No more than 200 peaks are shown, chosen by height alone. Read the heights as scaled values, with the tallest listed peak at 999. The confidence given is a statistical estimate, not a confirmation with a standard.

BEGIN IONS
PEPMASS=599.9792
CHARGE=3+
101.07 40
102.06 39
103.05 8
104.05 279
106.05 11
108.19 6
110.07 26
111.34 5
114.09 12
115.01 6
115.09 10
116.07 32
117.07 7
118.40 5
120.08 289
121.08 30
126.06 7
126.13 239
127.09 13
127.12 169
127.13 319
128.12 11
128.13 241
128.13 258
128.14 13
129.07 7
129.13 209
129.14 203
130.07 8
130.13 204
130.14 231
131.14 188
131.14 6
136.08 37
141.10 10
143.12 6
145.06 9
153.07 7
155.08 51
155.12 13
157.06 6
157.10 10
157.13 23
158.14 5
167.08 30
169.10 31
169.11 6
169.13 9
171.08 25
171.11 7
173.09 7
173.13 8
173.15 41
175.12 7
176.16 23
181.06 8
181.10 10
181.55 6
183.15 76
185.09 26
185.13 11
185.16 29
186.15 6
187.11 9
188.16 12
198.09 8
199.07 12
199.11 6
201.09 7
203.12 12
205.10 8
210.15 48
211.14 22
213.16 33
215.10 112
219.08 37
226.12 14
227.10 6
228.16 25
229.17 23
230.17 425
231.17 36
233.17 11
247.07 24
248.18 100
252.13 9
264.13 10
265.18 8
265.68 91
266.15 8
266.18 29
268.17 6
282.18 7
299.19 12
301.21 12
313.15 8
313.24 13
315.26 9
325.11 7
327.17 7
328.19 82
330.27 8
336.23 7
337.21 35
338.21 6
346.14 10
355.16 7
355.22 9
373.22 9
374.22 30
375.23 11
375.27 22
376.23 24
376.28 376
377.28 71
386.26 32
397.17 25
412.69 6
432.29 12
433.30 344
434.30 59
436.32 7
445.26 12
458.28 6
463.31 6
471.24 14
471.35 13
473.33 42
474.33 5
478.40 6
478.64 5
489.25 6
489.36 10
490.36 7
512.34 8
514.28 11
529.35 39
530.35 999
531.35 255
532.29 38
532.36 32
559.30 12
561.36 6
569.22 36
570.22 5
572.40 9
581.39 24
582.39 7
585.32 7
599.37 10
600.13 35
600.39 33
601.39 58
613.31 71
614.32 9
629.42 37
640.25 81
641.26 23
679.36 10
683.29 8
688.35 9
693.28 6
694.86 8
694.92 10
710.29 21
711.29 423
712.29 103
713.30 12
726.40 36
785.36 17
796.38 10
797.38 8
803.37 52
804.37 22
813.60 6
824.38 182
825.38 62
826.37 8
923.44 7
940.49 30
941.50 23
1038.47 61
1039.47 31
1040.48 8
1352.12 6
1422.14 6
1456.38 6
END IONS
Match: [+229.1629]-S[+79.9663]GDAAIVDMVPGK[+229.1629]
Conf.: 99%
PTMs: a TMT 6/10/11-plex tag on the N-terminus, phosphorylation on S1 and a TMT 6/10/11-plex tag on K13
Molecular formula: C69[13C]8H131N16[15N]2O26PS
Mass error: +0.5 ppm
Intensity explained: 76%
Order not fixed by the main ion series: G2-D3
Fragment matches: imm M at 104.05, reporter ion at 126.13, internal PG-CO at 127.09, reporter ion at 127.12, reporter ion at 127.13, reporter ion at 128.12, reporter ion at 128.13, reporter ion at 128.13, reporter ion at 128.14, reporter ion at 129.13, reporter ion at 129.14, reporter ion at 130.13, reporter ion at 130.14, reporter ion at 131.14, reporter ion at 131.14, internal PG at 155.08, internal AI-CO at 157.13, internal AI-CO 13C at 158.14, internal AI at 185.13, internal IV-CO at 185.16, internal VD-CO at 187.11, internal IV at 213.16, internal VD at 215.10, internal DM-CO at 219.08, tag ion at 230.17, tag ion 13C at 231.17, internal DM at 247.07, y(3)²⁺ at 265.68, y(3)²⁺ 13C at 266.18, internal IVD at 328.19, internal VDM at 346.14, y(1) at 376.28, y(1) 13C at 377.28, b(1) at 397.17, y(2) at 433.30, y(2) 13C at 434.30, b(3)-H3PO4 at 471.24, y(3)-H2O at 512.34, y(3) at 530.35, y(3) 13C at 531.35, y(3) 13C2 at 532.36, b(3) at 569.22, b(3) 13C at 570.22, b(5)-H3PO4 at 613.31, b(5)-H3PO4 13C at 614.32, y(4) at 629.42, b(4) at 640.25, b(4) 13C at 641.26, a(5) at 683.29, b(5)-H2O at 693.28, b(5) at 711.29, b(5) 13C at 712.29, b(5) 13C2 at 713.30, b(6)-H3PO4 at 726.40, a(6) at 796.38, a(6) 13C at 797.38, b(6) at 824.38, b(6) 13C at 825.38, b(6) 13C2 at 826.37, b(7) at 923.44, b(8)-H3PO4 at 940.49, b(8)-H3PO4 13C at 941.50, b(8) at 1038.47, b(8) 13C at 1039.47, b(8) 13C2 at 1040.48

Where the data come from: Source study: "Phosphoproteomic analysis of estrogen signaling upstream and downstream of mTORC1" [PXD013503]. Source species: Homo sapiens. Cells digested with trypsin, TMT-labelled, phosphopeptide-enriched and fractionated; LC-MS/MS on a Q Exactive. Conditions of this sample: strain: MCF-7; material: cells; mixed conditions: estrogen; estrogen plus rapamycin. Spectrometer: Q Exactive.